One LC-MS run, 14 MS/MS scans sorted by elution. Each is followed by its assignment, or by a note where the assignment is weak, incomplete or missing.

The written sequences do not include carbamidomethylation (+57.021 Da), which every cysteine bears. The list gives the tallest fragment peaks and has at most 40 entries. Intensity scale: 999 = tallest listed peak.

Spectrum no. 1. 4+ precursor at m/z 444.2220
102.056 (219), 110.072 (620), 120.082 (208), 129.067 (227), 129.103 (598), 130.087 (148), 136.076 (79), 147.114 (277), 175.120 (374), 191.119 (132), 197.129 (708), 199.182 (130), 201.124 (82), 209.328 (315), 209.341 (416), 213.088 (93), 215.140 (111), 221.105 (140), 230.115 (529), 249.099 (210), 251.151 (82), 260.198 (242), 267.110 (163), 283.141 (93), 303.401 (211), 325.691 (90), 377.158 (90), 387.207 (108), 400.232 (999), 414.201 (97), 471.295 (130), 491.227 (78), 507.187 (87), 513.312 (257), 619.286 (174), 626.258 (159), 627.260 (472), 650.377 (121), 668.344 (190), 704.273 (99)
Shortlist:
1. EIEHQVEEEHLPQR as its M+1 isotope - 0.90
Matched intensity: 32%
Assignments:
102.056 219 a(1)
110.072 620 H immonium
120.082 208 ?
129.067 227 ?
129.103 598 ?
130.087 148 ?
136.076 79 ?
147.114 277 ?
175.120 374 y(1)
191.119 132 ?
197.129 708 ?
199.182 130 ?
201.124 82 ?
209.328 315 ?
209.341 416 ?
213.088 93 ?
215.140 111 a(2)
221.105 140 ?
230.115 529 ?
249.099 210 ?
251.151 82 ?
260.198 242 ?
267.110 163 ?
283.141 93 ?
303.401 211 ?
325.691 90 y(5) 2+
377.158 90 ?
387.207 108 ?
400.232 999 y(3)
414.201 97 ?
471.295 130 ?
491.227 78 b(4)-H2O
507.187 87 ?
513.312 257 y(4)
619.286 174 b(5)-H2O
626.258 159 ?
627.260 472 ?
650.377 121 y(5)
668.344 190 ?
704.273 99 ?

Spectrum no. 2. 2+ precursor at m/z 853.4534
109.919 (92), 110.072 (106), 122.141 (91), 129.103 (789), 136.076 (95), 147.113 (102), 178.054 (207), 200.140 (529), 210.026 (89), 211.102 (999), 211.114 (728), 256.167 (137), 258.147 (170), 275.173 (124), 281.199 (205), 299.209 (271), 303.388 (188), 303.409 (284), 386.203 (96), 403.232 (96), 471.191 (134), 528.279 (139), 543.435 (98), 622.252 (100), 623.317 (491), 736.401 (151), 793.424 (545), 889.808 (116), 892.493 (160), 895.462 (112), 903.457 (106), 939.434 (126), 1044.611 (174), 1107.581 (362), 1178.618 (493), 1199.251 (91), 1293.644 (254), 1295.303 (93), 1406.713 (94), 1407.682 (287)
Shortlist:
1. AKVNN(deam)ASQVGLGYQQK - 0.98
Precursor mass error: +7.5 ppm
Matched intensity: 57%
Assignments:
109.919 92 ?
110.072 106 ?
122.141 91 ?
129.103 789 y(1)-H2O
136.076 95 Y immonium
147.113 102 y(1)
178.054 207 ?
200.140 529 b(2)
210.026 89 ?
211.102 999 ?
211.114 728 ?
256.167 137 ?
258.147 170 y(2)-NH3
275.173 124 y(2)
281.199 205 b(3)-H2O
299.209 271 b(3)
303.388 188 ?
303.409 284 ?
386.203 96 y(3)-NH3
403.232 96 y(3)
471.191 134 ?
528.279 139 b(5)
543.435 98 ?
622.252 100 ?
623.317 491 y(5)
736.401 151 y(6)
793.424 545 y(7)
889.808 116 ?
892.493 160 y(8)
895.462 112 b(9)-H2O
903.457 106 ?
939.434 126 ?
1044.611 174 ?
1107.581 362 y(10)
1178.618 493 y(11)
1199.251 91 ?
1293.644 254 y(12)
1295.303 93 ?
1406.713 94 ?
1407.682 287 y(13)

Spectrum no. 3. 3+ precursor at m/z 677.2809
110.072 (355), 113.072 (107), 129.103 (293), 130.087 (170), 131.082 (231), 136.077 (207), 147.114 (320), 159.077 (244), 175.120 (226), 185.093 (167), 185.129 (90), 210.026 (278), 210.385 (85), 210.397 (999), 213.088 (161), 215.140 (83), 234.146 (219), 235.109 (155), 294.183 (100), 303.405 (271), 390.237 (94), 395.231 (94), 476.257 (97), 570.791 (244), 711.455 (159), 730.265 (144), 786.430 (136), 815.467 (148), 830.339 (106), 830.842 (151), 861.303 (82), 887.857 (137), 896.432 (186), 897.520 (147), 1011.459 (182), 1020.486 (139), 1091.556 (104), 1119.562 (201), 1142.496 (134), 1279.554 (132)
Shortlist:
1. GTPDGYCHMN(deam)GYGSHTFK - 0.99
Precursor mass error: +5.6 ppm
Matched intensity: 42%
Assignments:
110.072 355 H immonium
113.072 107 ?
129.103 293 y(1)-H2O
130.087 170 y(1)-NH3
131.082 231 a(2)
136.077 207 Y immonium
147.114 320 y(1)
159.077 244 b(2)
175.120 226 ?
185.093 167 ?
185.129 90 ?
210.026 278 ?
210.385 85 ?
210.397 999 ?
213.088 161 ?
215.140 83 ?
234.146 219 ?
235.109 155 ?
294.183 100 y(2)
303.405 271 ?
390.237 94 ?
395.231 94 y(3)
476.257 97 ?
570.791 244 ?
711.455 159 ?
730.265 144 int(PDGYCH)
786.430 136 ?
815.467 148 ?
830.339 106 y(14) 2+
830.842 151 y(14) 2+ isotope
861.303 82 ?
887.857 137 y(15) 2+
896.432 186 y(8)
897.520 147 ?
1011.459 182 y(9)
1020.486 139 ?
1091.556 104 ?
1119.562 201 ?
1142.496 134 y(10)
1279.554 132 y(11)

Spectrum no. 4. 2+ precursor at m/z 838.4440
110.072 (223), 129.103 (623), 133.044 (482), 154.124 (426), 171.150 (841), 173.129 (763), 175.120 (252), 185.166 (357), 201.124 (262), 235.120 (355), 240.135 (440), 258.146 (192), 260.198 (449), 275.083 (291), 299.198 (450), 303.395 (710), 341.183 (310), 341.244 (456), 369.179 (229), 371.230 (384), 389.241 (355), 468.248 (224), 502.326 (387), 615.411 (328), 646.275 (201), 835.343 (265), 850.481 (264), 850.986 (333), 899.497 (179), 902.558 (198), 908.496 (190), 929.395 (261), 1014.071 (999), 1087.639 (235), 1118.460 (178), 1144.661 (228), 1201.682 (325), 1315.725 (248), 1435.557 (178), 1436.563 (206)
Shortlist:
1. SICNGGGGASSILIEKL - 0.99
Precursor mass error: +7.4 ppm
Matched intensity: 33%
Assignments:
110.072 223 ?
129.103 623 ?
133.044 482 C(cam) immonium
154.124 426 ?
171.150 841 ?
173.129 763 a(2)
175.120 252 ?
185.166 357 ?
201.124 262 b(2)
235.120 355 ?
240.135 440 ?
258.146 192 ?
260.198 449 y(2)
275.083 291 ?
299.198 450 ?
303.395 710 ?
341.183 310 ?
341.244 456 ?
369.179 229 ?
371.230 384 y(3)-H2O
389.241 355 y(3)
468.248 224 ?
502.326 387 y(4)
615.411 328 y(5)
646.275 201 ?
835.343 265 ?
850.481 264 ?
850.986 333 ?
899.497 179 ?
902.558 198 y(8)
908.496 190 ?
929.395 261 ?
1014.071 999 ?
1087.639 235 y(11)
1118.460 178 ?
1144.661 228 y(12)
1201.682 325 y(13)
1315.725 248 y(14)
1435.557 178 ?
1436.563 206 ?

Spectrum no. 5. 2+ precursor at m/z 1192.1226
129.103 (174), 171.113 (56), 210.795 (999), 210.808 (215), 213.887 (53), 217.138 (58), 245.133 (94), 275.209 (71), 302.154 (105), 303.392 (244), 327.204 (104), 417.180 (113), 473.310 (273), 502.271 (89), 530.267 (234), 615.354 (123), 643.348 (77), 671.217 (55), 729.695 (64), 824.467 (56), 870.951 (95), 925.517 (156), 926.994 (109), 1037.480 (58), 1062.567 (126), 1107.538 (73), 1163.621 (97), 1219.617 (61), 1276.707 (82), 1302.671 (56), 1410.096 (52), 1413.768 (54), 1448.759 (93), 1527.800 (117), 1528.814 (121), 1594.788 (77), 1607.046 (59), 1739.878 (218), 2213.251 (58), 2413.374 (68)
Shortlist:
1. IMGLDLPDGGHLTHGFFTPTKK as its M+1 isotope - 0.99
Matched intensity: 53%
Assignments:
129.103 174 y(1)-H2O
171.113 56 ?
210.795 999 ?
210.808 215 ?
213.887 53 ?
217.138 58 a(2)
245.133 94 b(2)
275.209 71 y(2)
302.154 105 b(3)
303.392 244 ?
327.204 104 int(PTK)
417.180 113 int(MGLD)
473.310 273 y(4)
502.271 89 a(5)
530.267 234 b(5)
615.354 123 a(6)
643.348 77 b(6)
671.217 55 ?
729.695 64 ?
824.467 56 ?
870.951 95 ?
925.517 156 y(8)
926.994 109 y(17) 2+
1037.480 58 ?
1062.567 126 y(9)
1107.538 73 ?
1163.621 97 y(10)
1219.617 61 b(12)
1276.707 82 y(11)
1302.671 56 b(13)-H2O
1410.096 52 ?
1413.768 54 y(12)
1448.759 93 ?
1527.800 117 y(14)
1528.814 121 y(14) isotope
1594.788 77 ?
1607.046 59 ?
1739.878 218 y(16)
2213.251 58 ?
2413.374 68 ?

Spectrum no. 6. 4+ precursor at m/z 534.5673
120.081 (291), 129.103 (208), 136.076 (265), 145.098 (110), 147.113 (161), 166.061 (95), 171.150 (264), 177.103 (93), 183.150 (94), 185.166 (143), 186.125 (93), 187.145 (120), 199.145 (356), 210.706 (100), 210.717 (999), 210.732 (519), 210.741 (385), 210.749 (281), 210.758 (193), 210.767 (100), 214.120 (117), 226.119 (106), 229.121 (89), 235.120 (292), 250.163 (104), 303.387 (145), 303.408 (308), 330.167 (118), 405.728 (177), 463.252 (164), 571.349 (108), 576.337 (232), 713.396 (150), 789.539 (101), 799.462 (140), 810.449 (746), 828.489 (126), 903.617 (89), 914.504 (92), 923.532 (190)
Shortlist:
1. DKLLTLDNVVVLPHIGSATK as its M+2 isotope - 0.90
Matched intensity: 30%
Assignments:
120.081 291 ?
129.103 208 y(1)-H2O
136.076 265 ?
145.098 110 ?
147.113 161 y(1)
166.061 95 ?
171.150 264 ?
177.103 93 ?
183.150 94 ?
185.166 143 ?
186.125 93 ?
187.145 120 ?
199.145 356 ?
210.706 100 ?
210.717 999 ?
210.732 519 ?
210.741 385 ?
210.749 281 ?
210.758 193 ?
210.767 100 ?
214.120 117 ?
226.119 106 b(2)-H2O
229.121 89 ?
235.120 292 ?
250.163 104 ?
303.387 145 ?
303.408 308 ?
330.167 118 int(TLD)
405.728 177 y(8) 2+
463.252 164 y(5)
571.349 108 b(5)
576.337 232 y(6)
713.396 150 y(7)
789.539 101 ?
799.462 140 b(7)
810.449 746 y(8)
828.489 126 ?
903.617 89 ?
914.504 92 ?
923.532 190 y(9)

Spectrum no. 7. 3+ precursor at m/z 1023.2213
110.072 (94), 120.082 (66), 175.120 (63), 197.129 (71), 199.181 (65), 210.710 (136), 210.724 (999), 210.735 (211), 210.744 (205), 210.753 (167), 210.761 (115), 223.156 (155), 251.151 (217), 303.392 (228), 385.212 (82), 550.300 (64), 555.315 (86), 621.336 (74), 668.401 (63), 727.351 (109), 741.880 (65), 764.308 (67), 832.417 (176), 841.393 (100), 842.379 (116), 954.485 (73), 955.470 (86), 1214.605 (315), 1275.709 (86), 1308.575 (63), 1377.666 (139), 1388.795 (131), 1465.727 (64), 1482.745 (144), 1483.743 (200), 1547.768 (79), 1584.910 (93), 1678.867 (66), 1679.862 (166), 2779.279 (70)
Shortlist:
1. HIADLAGNKEIILPVPAFNVIN(deam)GGSHAGNK - 0.50
2. HIADLAGNKEIILPVPAFNVINGGSHAGNK as its M+1 isotope - 0.25
3. HIADLAGNKEIILPVPAFN(deam)VINGGSHAGNK - 0.05
Assignments, assuming the first:
110.072 94 H immonium
120.082 66 F immonium
175.120 63 ?
197.129 71 ?
199.181 65 ?
210.710 136 ?
210.724 999 ?
210.735 211 ?
210.744 205 ?
210.753 167 ?
210.761 115 ?
223.156 155 a(2)
251.151 217 b(2)
303.392 228 ?
385.212 82 int(VIN(deam)G)
550.300 64 b(5)
555.315 86 ?
621.336 74 b(6)
668.401 63 ?
727.351 109 y(8)
741.880 65 ?
764.308 67 ?
832.417 176 ?
841.393 100 ?
842.379 116 y(9)
954.485 73 ?
955.470 86 y(10)
1214.605 315 ?
1275.709 86 b(12)
1308.575 63 ?
1377.666 139 ?
1388.795 131 b(13)
1465.727 64 y(15)-H2O
1482.745 144 ?
1483.743 200 y(15)
1547.768 79 ?
1584.910 93 b(15)
1678.867 66 ?
1679.862 166 y(17)
2779.279 70 ?

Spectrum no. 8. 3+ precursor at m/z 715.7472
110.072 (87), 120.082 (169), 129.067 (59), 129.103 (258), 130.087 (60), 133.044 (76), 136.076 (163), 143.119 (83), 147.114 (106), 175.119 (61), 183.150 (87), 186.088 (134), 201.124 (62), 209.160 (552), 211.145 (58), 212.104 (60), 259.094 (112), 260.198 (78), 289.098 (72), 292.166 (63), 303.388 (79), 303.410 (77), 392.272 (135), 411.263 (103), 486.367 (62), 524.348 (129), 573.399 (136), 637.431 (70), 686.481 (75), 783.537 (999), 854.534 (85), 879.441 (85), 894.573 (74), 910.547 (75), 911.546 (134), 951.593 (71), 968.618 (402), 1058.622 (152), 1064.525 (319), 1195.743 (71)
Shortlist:
1. YKVTVCGAAGGIGQPLSLLLK - 0.99
Precursor mass error: +7.9 ppm
Matched intensity: 70%
Assignments:
110.072 87 ?
120.082 169 ?
129.067 59 int(GA)
129.103 258 y(1)-H2O
130.087 60 y(1)-NH3
133.044 76 C(cam) immonium
136.076 163 Y immonium
143.119 83 ?
147.114 106 y(1)
175.119 61 ?
183.150 87 int(PL-CO)
186.088 134 int(GQ)
201.124 62 int(VT)
209.160 552 ?
211.145 58 int(PL)
212.104 60 ?
259.094 112 ?
260.198 78 y(2)
289.098 72 int(CGA)
292.166 63 b(2)
303.388 79 ?
303.410 77 ?
392.272 135 y(7) 2+
411.263 103 int(PLSL)
486.367 62 y(4)
524.348 129 int(PLSLL)
573.399 136 y(5)
637.431 70 int(PLSLLL)
686.481 75 y(6)
783.537 999 y(7)
854.534 85 ?
879.441 85 b(8)
894.573 74 y(8)-NH3
910.547 75 ?
911.546 134 ?
951.593 71 y(9)-NH3
968.618 402 y(9)
1058.622 152 ?
1064.525 319 b(11)
1195.743 71 y(12)

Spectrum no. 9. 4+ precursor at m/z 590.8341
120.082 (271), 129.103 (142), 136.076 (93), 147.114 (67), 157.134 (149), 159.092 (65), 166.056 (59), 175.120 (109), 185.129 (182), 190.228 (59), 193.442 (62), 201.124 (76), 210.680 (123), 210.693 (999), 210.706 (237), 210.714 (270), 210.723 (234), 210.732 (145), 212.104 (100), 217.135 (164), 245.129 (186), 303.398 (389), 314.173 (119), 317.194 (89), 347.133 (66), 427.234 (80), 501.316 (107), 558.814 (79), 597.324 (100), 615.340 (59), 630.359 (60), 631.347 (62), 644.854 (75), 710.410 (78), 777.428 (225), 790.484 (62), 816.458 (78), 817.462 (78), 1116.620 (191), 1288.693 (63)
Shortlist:
1. IAELTSLPFVTAPNKFEALAAR as its M+1 isotope - 0.99
Matched intensity: 34%
Assignments:
120.082 271 F immonium
129.103 142 ?
136.076 93 ?
147.114 67 ?
157.134 149 a(2)
159.092 65 ?
166.056 59 ?
175.120 109 y(1)
185.129 182 b(2)
190.228 59 ?
193.442 62 ?
201.124 76 ?
210.680 123 ?
210.693 999 ?
210.706 237 ?
210.714 270 ?
210.723 234 ?
210.732 145 ?
212.104 100 ?
217.135 164 ?
245.129 186 ?
303.398 389 ?
314.173 119 b(3)
317.194 89 y(3)
347.133 66 ?
427.234 80 ?
501.316 107 y(5)
558.814 79 y(10) 2+
597.324 100 b(6)-H2O
615.340 59 b(6)
630.359 60 y(6)
631.347 62 ?
644.854 75 y(12) 2+
710.410 78 b(7)-H2O
777.428 225 y(7)
790.484 62 ?
816.458 78 y(15) 2+
817.462 78 ?
1116.620 191 y(10)
1288.693 63 ?

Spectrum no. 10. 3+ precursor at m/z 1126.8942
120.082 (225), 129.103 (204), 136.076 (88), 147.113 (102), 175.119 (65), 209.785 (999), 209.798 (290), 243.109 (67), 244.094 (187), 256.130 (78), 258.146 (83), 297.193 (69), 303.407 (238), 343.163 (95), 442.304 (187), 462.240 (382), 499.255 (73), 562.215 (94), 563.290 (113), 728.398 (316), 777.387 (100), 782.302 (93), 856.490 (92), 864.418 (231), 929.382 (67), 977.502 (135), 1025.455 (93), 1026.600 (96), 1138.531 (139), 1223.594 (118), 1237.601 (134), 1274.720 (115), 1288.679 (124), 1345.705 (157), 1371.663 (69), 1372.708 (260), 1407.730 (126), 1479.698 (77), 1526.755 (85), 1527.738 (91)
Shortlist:
1. LGSSQNWDHIVNQIGM(ox)FCFTGLKPEQVQK as its M+1 isotope - 0.90
Matched intensity: 26%
Assignments:
120.082 225 F immonium
129.103 204 y(1)-H2O
136.076 88 ?
147.113 102 y(1)
175.119 65 ?
209.785 999 ?
209.798 290 ?
243.109 67 ?
244.094 187 ?
256.130 78 ?
258.146 83 b(3)
297.193 69 ?
303.407 238 ?
343.163 95 ?
442.304 187 ?
462.240 382 ?
499.255 73 ?
562.215 94 ?
563.290 113 ?
728.398 316 y(6)
777.387 100 ?
782.302 93 ?
856.490 92 y(7)
864.418 231 ?
929.382 67 ?
977.502 135 ?
1025.455 93 b(9)
1026.600 96 y(9)
1138.531 139 b(10)
1223.594 118 ?
1237.601 134 b(11)
1274.720 115 y(11)
1288.679 124 ?
1345.705 157 ?
1371.663 69 ?
1372.708 260 ?
1407.730 126 ?
1479.698 77 b(13)
1526.755 85 ?
1527.738 91 ?

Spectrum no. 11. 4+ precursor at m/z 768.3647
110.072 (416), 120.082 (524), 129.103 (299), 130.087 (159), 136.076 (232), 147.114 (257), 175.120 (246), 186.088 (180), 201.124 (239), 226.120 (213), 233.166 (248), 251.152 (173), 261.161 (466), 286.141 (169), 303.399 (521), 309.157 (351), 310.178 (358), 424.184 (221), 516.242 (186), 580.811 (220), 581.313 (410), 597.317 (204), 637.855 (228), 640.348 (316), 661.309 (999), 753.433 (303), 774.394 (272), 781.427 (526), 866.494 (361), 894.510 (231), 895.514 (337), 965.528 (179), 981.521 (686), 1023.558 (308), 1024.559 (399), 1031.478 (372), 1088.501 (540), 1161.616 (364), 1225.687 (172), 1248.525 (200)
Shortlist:
1. DGISEVFDKFGGTVLANACGPCIGQWDR as its M+1 isotope - 0.85
Matched intensity: 27%
Assignments:
110.072 416 ?
120.082 524 F immonium
129.103 299 ?
130.087 159 ?
136.076 232 ?
147.114 257 ?
175.120 246 y(1)
186.088 180 ?
201.124 239 ?
226.120 213 ?
233.166 248 ?
251.152 173 ?
261.161 466 ?
286.141 169 b(3)
303.399 521 ?
309.157 351 ?
310.178 358 ?
424.184 221 ?
516.242 186 y(8) 2+
580.811 220 ?
581.313 410 ?
597.317 204 ?
637.855 228 ?
640.348 316 ?
661.309 999 y(5)
753.433 303 ?
774.394 272 y(6)
781.427 526 ?
866.494 361 ?
894.510 231 ?
895.514 337 ?
965.528 179 ?
981.521 686 ?
1023.558 308 ?
1024.559 399 ?
1031.478 372 y(8)
1088.501 540 y(9)
1161.616 364 ?
1225.687 172 ?
1248.525 200 y(10)

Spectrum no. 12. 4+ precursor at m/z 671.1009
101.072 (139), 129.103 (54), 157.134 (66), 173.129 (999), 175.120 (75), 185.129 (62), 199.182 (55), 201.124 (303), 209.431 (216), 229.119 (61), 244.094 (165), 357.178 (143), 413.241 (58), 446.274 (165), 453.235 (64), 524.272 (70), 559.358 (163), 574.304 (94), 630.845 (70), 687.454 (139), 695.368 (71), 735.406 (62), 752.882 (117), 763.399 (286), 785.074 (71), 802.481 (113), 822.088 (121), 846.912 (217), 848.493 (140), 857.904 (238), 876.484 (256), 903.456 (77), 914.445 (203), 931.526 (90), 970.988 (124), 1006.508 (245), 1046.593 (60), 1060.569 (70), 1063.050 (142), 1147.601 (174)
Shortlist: unknown

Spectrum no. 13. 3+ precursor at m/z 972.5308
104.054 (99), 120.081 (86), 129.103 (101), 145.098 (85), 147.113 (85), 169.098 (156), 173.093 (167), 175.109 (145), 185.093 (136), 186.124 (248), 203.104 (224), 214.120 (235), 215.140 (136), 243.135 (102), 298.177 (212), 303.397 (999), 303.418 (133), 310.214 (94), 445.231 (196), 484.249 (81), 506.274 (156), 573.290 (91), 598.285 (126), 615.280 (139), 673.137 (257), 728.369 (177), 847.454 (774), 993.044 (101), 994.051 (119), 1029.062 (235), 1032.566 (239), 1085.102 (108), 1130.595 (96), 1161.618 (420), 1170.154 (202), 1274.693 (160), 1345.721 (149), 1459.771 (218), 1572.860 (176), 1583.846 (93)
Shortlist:
1. TTIEMGLLAANNILNAIEGKPMIRPAY as its M+1 isotope - 0.99
Matched intensity: 60%
Assignments:
104.054 99 M immonium
120.081 86 ?
129.103 101 ?
145.098 85 ?
147.113 85 ?
169.098 156 int(PA)
173.093 167 ?
175.109 145 a(2)
185.093 136 b(2)-H2O
186.124 248 int(GK)
203.104 224 b(2)
214.120 235 ?
215.140 136 int(TI)
243.135 102 int(IE)
298.177 212 b(3)-H2O
303.397 999 ?
303.418 133 ?
310.214 94 ?
445.231 196 b(4)
484.249 81 ?
506.274 156 y(4)
573.290 91 ?
598.285 126 ?
615.280 139 b(6)-H2O
673.137 257 ?
728.369 177 b(7)-H2O
847.454 774 y(7)
993.044 101 y(18) 2+
994.051 119 ?
1029.062 235 ?
1032.566 239 y(9)
1085.102 108 y(20) 2+
1130.595 96 ?
1161.618 420 y(10)
1170.154 202 y(22) 2+
1274.693 160 y(11)
1345.721 149 y(12)
1459.771 218 y(13)
1572.860 176 y(14)
1583.846 93 ?

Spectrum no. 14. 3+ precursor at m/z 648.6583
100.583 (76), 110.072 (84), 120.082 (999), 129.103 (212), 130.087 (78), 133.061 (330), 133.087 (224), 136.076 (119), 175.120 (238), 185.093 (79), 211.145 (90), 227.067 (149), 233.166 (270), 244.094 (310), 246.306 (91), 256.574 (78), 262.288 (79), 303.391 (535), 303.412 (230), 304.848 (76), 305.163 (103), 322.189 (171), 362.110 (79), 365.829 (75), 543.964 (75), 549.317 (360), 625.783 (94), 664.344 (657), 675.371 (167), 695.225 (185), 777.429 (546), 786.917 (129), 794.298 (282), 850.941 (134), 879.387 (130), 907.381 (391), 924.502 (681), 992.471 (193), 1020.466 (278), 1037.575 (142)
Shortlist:
1. DQEGQDVLLFIDNIFR with a sodium ion in place of a proton (+21.982 Da); the site is not settled - 0.90
Assignments:
100.583 76 ?
110.072 84 ?
120.082 999 F immonium
129.103 212 ?
130.087 78 ?
133.061 330 ?
133.087 224 ?
136.076 119 ?
175.120 238 y(1)
185.093 79 ?
211.145 90 ?
227.067 149 b(2)-NH3
233.166 270 ?
244.094 310 b(2)
246.306 91 ?
256.574 78 ?
262.288 79 ?
303.391 535 ?
303.412 230 ?
304.848 76 ?
305.163 103 y(2)-NH3
322.189 171 y(2)
362.110 79 ?
365.829 75 ?
543.964 75 ?
549.317 360 y(4)
625.783 94 ?
664.344 657 y(5)
675.371 167 ?
695.225 185 b(6)
777.429 546 y(6)
786.917 129 ?
794.298 282 b(7)
850.941 134 y(14) 2+
879.387 130 a(8)
907.381 391 b(8)
924.502 681 y(7)
992.471 193 a(9)
1020.466 278 b(9)
1037.575 142 y(8)

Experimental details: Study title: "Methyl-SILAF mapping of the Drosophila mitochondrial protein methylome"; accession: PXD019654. Species: Drosophila melanogaster. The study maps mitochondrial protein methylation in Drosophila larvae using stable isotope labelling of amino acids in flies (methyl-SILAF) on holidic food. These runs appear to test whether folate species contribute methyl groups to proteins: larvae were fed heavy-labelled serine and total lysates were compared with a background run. Digestion was done with trypsin. Fragmentation = HCD.